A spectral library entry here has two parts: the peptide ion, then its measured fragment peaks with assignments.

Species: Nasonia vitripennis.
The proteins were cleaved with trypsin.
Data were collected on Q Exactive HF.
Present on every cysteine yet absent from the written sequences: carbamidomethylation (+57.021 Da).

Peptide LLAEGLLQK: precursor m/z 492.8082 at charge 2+
(86.097 999) imm L/I, (199.180 562) a2, (758.439 292) y7, (129.102 267) y1-H2O, (120.081 259)
(227.175 218) b2, (72.081 144), (386.233 143), (70.066 134), (185.165 130)
(104.053 127), (147.112 105) y1, (267.115 92), (84.081 87) imm K-NH3, (558.360 84) y5
(136.075 78), (175.119 72), (275.171 68) y2, (687.402 67) y6, (217.136 61)
(771.459 61), (561.325 61), (373.209 60), (183.149 60), (258.145 57) y2-NH3
(110.072 56), (157.133 55) int. LA-CO, (130.086 50) y1-NH3, (388.256 48) y3, (102.055 47) imm E
(187.107 42), (871.531 41) y8, (84.045 37) imm E-H2O, (213.159 36), (371.189 35) int. LAEG
(257.161 35) y2-H2O, (868.514 34), (185.128 34) int. LA, (674.403 32), (211.144 32)
(222.095 31), (642.389 29), (588.312 29), (741.470 29), (245.131 28)
(298.212 27) b3, (621.339 27), (233.165 27), (197.128 27), (235.107 26)
(246.128 26), (484.276 24) b5, (169.133 23), (489.243 22), (201.087 21) int. AE
(258.108 20) int. AEG, (101.071 20) imm Q, (560.316 20), (343.197 19), (562.320 18)
(240.134 18), (187.144 18), (242.150 18) int. LQ, (74.061 18)
Match confidence: confident

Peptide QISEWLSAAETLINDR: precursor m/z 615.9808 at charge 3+
(517.271 999) y4, (731.402 690) y6, (136.075 626), (630.355 545) y5, (175.119 473) y1
(860.444 450) y7, (404.188 357) y3, (931.484 303) y8, (129.102 240), (159.091 240) imm W
(826.408 231) b7-H2O, (644.299 198) b5, (199.180 198) int. LI-CO, (173.128 197) int. IS-CO, (214.155 181) a2
(197.127 177) int. TL-H2O, (1089.557 174) y10, (627.278 167) b5-NH3, (201.123 162) int. IS, (842.434 160) y7-H2O
(413.706 158), (626.293 145) b5-H2O, (187.144 144) int. TL-CO, (201.087 142) int. AE, (522.300 133)
(746.406 129), (403.158 124) int. SEW, (215.138 121) int. TL, (458.231 120), (440.211 119) b4-H2O
(1002.521 118) y9, (449.224 117), (130.065 116), (913.482 115), (227.175 111) int. LI
(635.385 111), (159.076 107) int. SA, (242.151 106) b2, (217.081 105) int. SE, (1046.437 104)
(883.375 101), (183.112 99) int. IS-H2O, (1071.538 99) y10-H2O, (147.112 97), (897.441 96) b8-H2O
(185.164 91), (768.351 91), (827.398 90) b7-NH3, (745.397 85), (757.384 85) b6
(199.070 84) int. SE-H2O, (143.117 84), (772.389 83), (808.396 81), (387.160 79) y3-NH3
(859.491 79), (984.531 78), (284.123 77), (312.154 75) b3-NH3, (844.417 73) b7
(516.243 73) int. ISEW, (739.375 72) b6-H2O, (598.293 72), (1005.509 72)
Match confidence: confident

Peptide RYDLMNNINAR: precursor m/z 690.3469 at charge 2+
(681.832 999) precursor-NH3²⁺, (129.102 807), (516.769 686), (175.119 527) y1, (120.081 458)
(435.198 434) b3, (945.494 416) y8, (145.097 304), (1033.533 294), (935.479 273)
(1032.531 270), (147.112 258), (110.071 255), (244.091 210), (136.075 199) imm Y
(171.113 198), (173.092 196), (199.107 182), (101.071 180), (215.138 179)
(261.155 161), (681.339 156) precursor-H2O²⁺, (130.086 149), (907.413 143) b7, (673.320 136)
(318.111 130), (1223.582 126) y10, (346.176 122), (585.789 120), (102.055 119)
(157.109 116) y1-H2O, (431.196 110), (201.122 105), (187.143 101), (672.342 100)
(260.197 100), (217.133 99), (1021.510 98), (869.423 97), (902.462 95)
(1020.481 91) b8, (245.127 89), (129.065 86), (1060.514 86) y9, (657.850 85)
(500.234 82), (679.315 80) b5, (1179.582 78), (684.344 77) y6-NH3, (740.391 77)
(869.940 77), (199.179 77), (890.407 75), (226.118 75), (158.091 75) y1-NH3
(1205.562 74) b10, (343.171 73) y3-NH3, (468.242 72), (644.309 72), (967.447 70)
(259.092 70), (832.408 70) y7, (1177.574 70) a10, (1134.547 67) b9
Match confidence: confident